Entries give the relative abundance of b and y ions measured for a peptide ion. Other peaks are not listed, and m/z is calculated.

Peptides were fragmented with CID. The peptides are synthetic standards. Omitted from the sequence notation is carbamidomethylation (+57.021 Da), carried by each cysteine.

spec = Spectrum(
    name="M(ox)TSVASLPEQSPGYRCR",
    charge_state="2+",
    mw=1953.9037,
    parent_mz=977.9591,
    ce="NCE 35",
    mz=[1780.80, 1620.77, 1449.69, 1362.66, 1301.60, 1249.57, 1152.52, 1147.53, 1023.48, 932.44, 904.44, 895.42, 890.90, 853.92, 810.40, 808.39, 760.87, 725.35, 711.34, 706.34, 681.83, 654.31, 625.29, 593.26, 576.76, 512.24, 506.23, 491.25, 435.19, 336.12, 335.15],
    intensity=[0.055, 0.031, 0.010, 0.014, 0.004, 0.136, 0.017, 0.047, 0.325, 1.000, 0.124, 0.065, 0.052, 0.113, 0.071, 0.155, 0.066, 0.066, 0.041, 0.056, 0.098, 0.015, 0.107, 0.014, 0.019, 0.073, 0.012, 0.016, 0.017, 0.010, 0.005],
    ion=["b16", "b15", "y12", "y11", "b13", "y10", "y9", "b11", "y8", "b9", "y16^2", "y7", "b16^2", "y15^2", "y14^2", "y6", "y13^2", "y12^2", "y5", "b7", "y11^2", "y4", "y10^2", "b6", "y9^2", "y8^2", "b5", "y3", "b4", "b3", "y2"]
)

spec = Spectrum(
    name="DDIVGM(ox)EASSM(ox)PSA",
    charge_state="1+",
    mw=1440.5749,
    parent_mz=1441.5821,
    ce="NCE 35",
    mz=[1352.53, 1326.56, 1265.50, 1211.53, 1168.45, 1098.44, 1021.41, 999.38, 942.35, 934.38, 847.35, 795.32, 776.31, 666.28, 647.27, 595.24, 508.21, 500.24, 443.21, 421.18],
    intensity=[0.082, 0.010, 0.020, 0.027, 1.000, 0.069, 0.104, 0.172, 0.018, 0.157, 0.186, 0.038, 0.035, 0.040, 0.024, 0.019, 0.008, 0.005, 0.002, 0.007],
    ion=["b13", "y13", "b12", "y12", "b11", "y11", "b10", "y10", "y9", "b9", "b8", "y8", "b7", "y7", "b6", "y6", "y5", "b5", "b4", "y4"]
)

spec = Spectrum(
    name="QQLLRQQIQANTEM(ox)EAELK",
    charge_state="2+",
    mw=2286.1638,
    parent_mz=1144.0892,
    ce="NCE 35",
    mz=[1898.94, 1698.86, 1648.78, 1551.82, 1520.73, 1422.78, 1392.67, 1321.73, 1279.58, 1207.69, 1136.65, 1080.49, 1080.06, 1016.03, 1008.59, 966.44, 959.49, 949.97, 895.51, 865.40, 776.42, 767.45, 736.35, 696.84, 640.30, 639.39, 604.35, 589.32, 576.27, 568.83, 483.29, 460.28, 389.24, 370.21],
    intensity=[0.004, 0.008, 0.005, 0.065, 0.004, 0.018, 0.028, 0.041, 0.031, 0.082, 1.000, 0.192, 0.013, 0.064, 0.160, 0.067, 0.048, 0.022, 0.071, 0.044, 0.018, 0.076, 0.055, 0.013, 0.040, 0.041, 0.006, 0.042, 0.002, 0.003, 0.012, 0.052, 0.012, 0.010],
    ion=["b16", "b14", "y14", "b13", "y13", "b12", "y12", "b11", "y11", "b10", "b9", "y9", "y18^2", "y17^2", "b8", "y8", "y16^2", "b16^2", "b7", "y7", "b13^2", "b6", "y6", "y12^2", "y11^2", "b5", "b10^2", "y5", "y10^2", "b9^2", "b4", "y4", "y3", "b3"]
)

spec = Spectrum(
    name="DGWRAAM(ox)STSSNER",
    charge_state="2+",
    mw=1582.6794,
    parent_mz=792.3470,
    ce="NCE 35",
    mz=[1411.64, 1409.58, 1280.53, 1166.49, 1079.46, 1069.46, 998.42, 992.43, 927.38, 891.38, 804.35, 780.35, 734.83, 706.32, 705.29, 693.32, 657.31, 613.28, 592.27, 586.27, 540.23, 535.23, 515.24, 505.24, 496.72, 464.20, 446.19, 418.20, 359.14],
    intensity=[0.001, 0.030, 0.004, 0.005, 0.007, 0.024, 0.017, 0.004, 0.007, 0.007, 0.007, 0.011, 1.000, 0.010, 0.010, 0.022, 0.011, 0.004, 0.015, 0.004, 0.003, 0.001, 0.012, 0.006, 0.001, 0.003, 0.002, 0.006, 0.002],
    ion=["y12", "b13", "b12", "b11", "b10", "y10", "y9", "b9", "y8", "b8", "b7", "y7", "y13^2", "y12^2", "b13^2", "y6", "b6", "y11^2", "y5", "b5", "b10^2", "y10^2", "b4", "y4", "b9^2", "y8^2", "b8^2", "y3", "b3"]
)

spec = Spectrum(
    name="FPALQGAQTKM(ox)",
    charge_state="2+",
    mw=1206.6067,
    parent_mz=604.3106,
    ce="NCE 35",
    mz=[1060.55, 1042.57, 963.49, 914.47, 892.46, 813.43, 779.37, 685.37, 651.31, 614.33, 594.29, 557.31, 530.78, 523.25, 521.79, 482.25, 429.25, 395.20, 390.19, 326.16, 316.17, 294.15, 245.13],
    intensity=[0.036, 0.432, 0.364, 0.249, 0.340, 0.270, 0.396, 0.135, 0.846, 0.051, 0.091, 0.399, 1.000, 0.115, 0.095, 0.043, 0.237, 0.213, 0.022, 0.002, 0.250, 0.123, 0.199],
    ion=["y10", "b10", "y9", "b9", "y8", "b8", "y7", "b7", "y6", "b6", "y5", "b5", "y10^2", "y4", "b10^2", "y9^2", "b4", "y3", "y7^2", "y6^2", "b3", "y2", "b2"]
)

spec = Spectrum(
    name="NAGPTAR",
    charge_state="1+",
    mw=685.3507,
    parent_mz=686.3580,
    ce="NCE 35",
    mz=[572.32, 512.25, 501.28, 444.26, 441.21, 347.20, 340.16, 246.16, 243.11],
    intensity=[0.750, 0.879, 1.000, 0.760, 0.945, 0.050, 0.087, 0.131, 0.294],
    ion=["y6", "b6", "y5", "y4", "b5", "y3", "b4", "y2", "b3"]
)

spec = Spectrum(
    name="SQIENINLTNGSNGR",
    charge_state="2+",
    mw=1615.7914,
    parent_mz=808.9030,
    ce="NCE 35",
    mz=[1442.69, 1401.71, 1385.67, 1288.62, 1271.62, 1184.59, 1159.58, 1127.57, 1045.54, 1013.53, 932.45, 912.48, 818.41, 765.39, 705.33, 701.36, 685.35, 644.82, 604.28, 580.29, 572.27, 523.27, 490.24, 458.22, 433.22, 409.71, 353.17, 346.18, 329.18, 232.14],
    intensity=[0.022, 0.086, 0.049, 0.206, 0.093, 0.043, 0.259, 0.089, 0.158, 0.155, 1.000, 0.320, 0.264, 0.063, 0.667, 0.228, 0.366, 0.026, 0.344, 0.013, 0.064, 0.002, 0.233, 0.063, 0.063, 0.004, 0.013, 0.065, 0.070, 0.012],
    ion=["b14", "y13", "b13", "y12", "b12", "b11", "y11", "b10", "y10", "b9", "y9", "b8", "y8", "y14^2", "y7", "y13^2", "b6", "y12^2", "y6", "y11^2", "b5", "y10^2", "y5", "b4", "y4", "y8^2", "y7^2", "y3", "b3", "y2"]
)

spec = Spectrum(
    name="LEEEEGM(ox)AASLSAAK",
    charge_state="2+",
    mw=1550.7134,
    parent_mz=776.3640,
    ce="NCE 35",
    mz=[1438.64, 1405.62, 1334.58, 1309.59, 1263.54, 1180.55, 1176.51, 1063.42, 1051.51, 976.39, 922.47, 905.36, 865.44, 834.32, 719.82, 718.41, 687.28, 655.30, 647.37, 630.26, 590.78, 576.34, 501.22, 489.30, 461.74, 433.23, 376.22, 372.18, 324.19, 289.19, 243.13, 218.15],
    intensity=[0.006, 0.066, 0.048, 0.224, 0.059, 0.319, 0.122, 0.081, 0.552, 0.279, 1.000, 0.161, 0.181, 0.123, 0.131, 0.559, 0.074, 0.327, 0.453, 0.179, 0.016, 0.683, 0.109, 0.151, 0.006, 0.003, 0.275, 0.095, 0.003, 0.061, 0.073, 0.004],
    ion=["y14", "b14", "b13", "y13", "b12", "y12", "b11", "b10", "y11", "b9", "y10", "b8", "y9", "b7", "y14^2", "y8", "b6", "y13^2", "y7", "b5", "y12^2", "y6", "b4", "y5", "y10^2", "y9^2", "y4", "b3", "y7^2", "y3", "b2", "y2"]
)

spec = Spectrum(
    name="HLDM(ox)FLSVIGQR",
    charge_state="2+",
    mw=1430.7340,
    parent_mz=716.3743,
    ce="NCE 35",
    mz=[1294.68, 1257.63, 1181.60, 1129.57, 1072.55, 1066.57, 959.47, 919.54, 860.40, 773.37, 772.47, 660.28, 659.38, 629.32, 591.30, 572.35, 565.29, 536.78, 533.79, 513.21, 480.24, 473.28, 460.27, 387.19, 366.18, 360.20, 330.20, 303.18, 251.15],
    intensity=[0.011, 0.733, 0.024, 0.017, 0.050, 0.031, 0.034, 0.638, 0.015, 0.108, 0.725, 0.891, 1.000, 0.090, 0.071, 0.292, 0.033, 0.038, 0.041, 0.096, 0.040, 0.051, 0.041, 0.039, 0.034, 0.135, 0.030, 0.067, 0.037],
    ion=["y11", "b11", "y10", "b10", "b9", "y9", "b8", "y8", "b7", "b6", "y7", "b5", "y6", "b11^2", "y10^2", "y5", "b10^2", "b9^2", "y9^2", "b4", "b8^2", "y4", "y8^2", "b6^2", "b3", "y3", "y6^2", "y2", "b2"]
)

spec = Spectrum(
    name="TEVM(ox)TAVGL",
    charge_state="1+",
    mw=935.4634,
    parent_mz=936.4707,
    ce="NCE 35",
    mz=[835.42, 805.38, 748.35, 706.38, 649.29, 607.31, 578.25, 477.20, 460.28, 359.23, 330.17, 288.19],
    intensity=[0.001, 0.154, 1.000, 0.064, 0.330, 0.041, 0.030, 0.051, 0.018, 0.004, 0.022, 0.001],
    ion=["y8", "b8", "b7", "y7", "b6", "y6", "b5", "b4", "y5", "y4", "b3", "y3"]
)

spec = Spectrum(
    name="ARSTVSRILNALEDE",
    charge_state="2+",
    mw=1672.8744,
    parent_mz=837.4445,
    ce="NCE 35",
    mz=[1526.83, 1446.74, 1411.80, 1359.71, 1282.76, 1258.66, 1169.67, 1159.60, 1098.64, 1072.56, 984.59, 916.46, 871.51, 803.38, 763.92, 758.43, 706.40, 690.29, 680.36, 641.88, 602.33, 585.34, 580.30, 576.25, 549.82, 515.29, 505.21, 492.80, 436.26, 416.23, 392.13, 379.72, 315.18, 263.09],
    intensity=[0.001, 0.051, 0.004, 0.017, 0.006, 0.010, 0.004, 0.019, 0.004, 0.010, 0.013, 0.007, 0.010, 0.008, 1.000, 0.022, 0.186, 0.020, 0.004, 0.057, 0.011, 0.030, 0.001, 0.006, 0.052, 0.014, 0.008, 0.011, 0.005, 0.004, 0.005, 0.010, 0.005, 0.006],
    ion=["b14", "y13", "b13", "y12", "b12", "y11", "b11", "y10", "b10", "y9", "b9", "y8", "b8", "y7", "b14^2", "b7", "b13^2", "y6", "y12^2", "b12^2", "b6", "b11^2", "y10^2", "y5", "b10^2", "b5", "y4", "b9^2", "b8^2", "b4", "y3", "b7^2", "b3", "y2"]
)

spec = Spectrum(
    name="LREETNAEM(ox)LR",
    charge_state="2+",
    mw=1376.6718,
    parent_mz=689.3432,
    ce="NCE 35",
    mz=[1203.57, 1108.49, 1090.48, 979.45, 943.45, 850.41, 814.41, 749.36, 743.37, 635.32, 632.80, 629.33, 602.29, 564.28, 554.75, 545.75, 528.28, 490.23, 472.23, 435.24, 399.24, 375.18, 372.19, 318.16, 315.17, 288.20, 270.19],
    intensity=[0.250, 0.446, 0.258, 0.200, 1.000, 0.537, 0.231, 0.119, 0.168, 0.374, 0.116, 0.166, 0.135, 0.130, 0.043, 0.086, 0.572, 0.010, 0.064, 0.260, 0.119, 0.019, 0.082, 0.004, 0.017, 0.080, 0.192],
    ion=["b10", "y9", "b9", "y8", "b8", "y7", "b7", "y6", "b6", "y5", "y10^2", "b5", "b10^2", "y4", "y9^2", "b9^2", "b4", "y8^2", "b8^2", "y3", "b3", "y6^2", "b6^2", "y5^2", "b5^2", "y2", "b2"]
)

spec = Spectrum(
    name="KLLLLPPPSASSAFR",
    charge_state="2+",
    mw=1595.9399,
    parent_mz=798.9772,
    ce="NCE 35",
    mz=[1468.85, 1422.84, 1355.77, 1275.77, 1242.68, 1204.73, 1129.60, 1117.70, 1016.52, 959.63, 919.46, 872.60, 822.41, 775.54, 734.93, 725.36, 678.49, 678.39, 638.39, 638.33, 581.44, 567.29, 565.30, 559.35, 508.76, 480.32, 480.26, 468.35, 460.24, 411.71, 393.22, 363.18, 355.27, 322.19, 242.19],
    intensity=[0.001, 0.010, 0.018, 0.001, 0.022, 0.003, 0.081, 0.001, 1.000, 0.001, 0.034, 0.003, 0.007, 0.005, 0.016, 0.008, 0.033, 0.033, 0.003, 0.003, 0.474, 0.003, 0.013, 0.002, 0.028, 0.002, 0.002, 0.063, 0.007, 0.003, 0.004, 0.001, 0.019, 0.002, 0.005],
    ion=["y14", "b14", "y13", "b13", "y12", "b12", "y11", "b11", "y10", "b9", "y9", "b8", "y8", "b7", "y14^2", "y7", "b6", "y13^2", "b13^2", "y6", "b5", "y5", "y11^2", "b11^2", "y10^2", "b9^2", "y4", "b4", "y9^2", "y8^2", "y3", "y7^2", "b3", "y2", "b2"]
)

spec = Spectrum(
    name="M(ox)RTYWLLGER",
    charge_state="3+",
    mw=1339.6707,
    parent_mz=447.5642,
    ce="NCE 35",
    mz=[867.42, 773.43, 754.33, 587.35, 583.79, 568.25, 519.27, 519.27, 490.75, 474.27, 468.75, 434.21, 405.19, 387.22, 377.67, 361.18, 304.16, 304.14, 294.18, 237.64, 203.10, 181.10, 175.12],
    intensity=[0.122, 0.008, 0.109, 0.077, 0.029, 0.037, 0.060, 0.060, 1.000, 0.439, 0.012, 0.764, 0.048, 0.069, 0.133, 0.884, 0.043, 0.043, 0.122, 0.127, 0.003, 0.004, 0.043],
    ion=["b6", "y6", "b5", "y5", "b9^2", "b4", "y8^2", "b8^2", "b7^2", "y4", "y7^2", "b6^2", "b3", "y6^2", "b5^2", "y3", "y2", "b2", "y5^2", "y4^2", "b3^2", "y3^2", "y1"]
)